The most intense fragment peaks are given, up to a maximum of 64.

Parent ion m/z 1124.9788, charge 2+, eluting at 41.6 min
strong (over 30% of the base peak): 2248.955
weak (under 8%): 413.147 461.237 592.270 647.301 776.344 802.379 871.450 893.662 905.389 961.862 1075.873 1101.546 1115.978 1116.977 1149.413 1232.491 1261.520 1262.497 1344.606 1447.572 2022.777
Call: LLTETEDWLY(ph)EEGEDQAK
Match probability: 90%
Modifications: phosphorylation on Y10
Molecular formula: C95H142N21O40P
Calculated monoisotopic mass: 2247.9461 Da
Mass error: -1.3 ppm
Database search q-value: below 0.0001
From protein: Heat shock protein 105 kDa (HSPH1, Q92598)
Taxon: Homo sapiens
Labelled peaks: 461.24 = y4 | 647.30 = y6 | 776.34 = y7 | 905.39 = y8 | 1261.52 = y10 | 1447.57 = y11 | 2022.78 = y16 | 802.38 = b7 | 1101.55 = b9 | 1115.98 = p-H2O++ | 2248.96 = p

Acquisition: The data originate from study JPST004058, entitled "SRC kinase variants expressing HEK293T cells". Sample source (organism): Homo sapiens. Conditions of this sample: strain: HEK293T; material: cell lysate; extract: TiO2 phosphopeptide enrichment. The peptides result from digestion with trypsin.